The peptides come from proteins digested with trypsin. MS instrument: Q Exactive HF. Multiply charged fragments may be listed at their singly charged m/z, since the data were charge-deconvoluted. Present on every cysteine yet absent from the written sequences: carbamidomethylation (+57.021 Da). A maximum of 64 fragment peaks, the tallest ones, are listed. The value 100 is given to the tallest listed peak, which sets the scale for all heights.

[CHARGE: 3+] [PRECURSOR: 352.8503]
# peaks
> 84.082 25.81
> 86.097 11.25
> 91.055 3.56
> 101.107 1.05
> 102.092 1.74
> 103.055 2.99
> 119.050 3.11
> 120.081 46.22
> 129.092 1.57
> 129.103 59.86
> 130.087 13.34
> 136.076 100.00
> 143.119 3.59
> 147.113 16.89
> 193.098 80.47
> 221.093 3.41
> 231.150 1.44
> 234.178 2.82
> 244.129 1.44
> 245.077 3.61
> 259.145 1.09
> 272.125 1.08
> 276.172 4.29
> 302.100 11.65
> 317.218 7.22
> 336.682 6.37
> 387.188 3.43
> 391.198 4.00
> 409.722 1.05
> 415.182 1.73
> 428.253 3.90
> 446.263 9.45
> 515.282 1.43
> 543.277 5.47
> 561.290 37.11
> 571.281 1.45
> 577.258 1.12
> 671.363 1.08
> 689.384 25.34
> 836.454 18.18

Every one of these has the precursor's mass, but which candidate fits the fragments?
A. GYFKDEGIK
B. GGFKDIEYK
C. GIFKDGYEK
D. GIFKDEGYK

The answer is A. The b and y ion matches total 7 for A, 1 for B, 2 for C and 1 for D.

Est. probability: 0.99
Peak labels: {"136.076": "immonium Y", "193.098": "a2", "129.103": "y1-18", "120.081": "immonium F", "561.290": "y5", "84.082": "immonium K-17", "689.384": "y6", "836.454": "y7", "147.113": "y1", "130.087": "y1-17", "302.100": "int DEG", "86.097": "immonium L/I", "446.263": "y4", "317.218": "y3", "336.682": "y6-17^2", "543.277": "y5-18", "276.172": "int FK", "391.198": "int FKD", "428.253": "y4-18", "245.077": "int DE", "221.093": "b2", "415.182": "int DEGI", "244.129": "int KD", "101.107": "immonium K", "409.722": "y7-18^2"}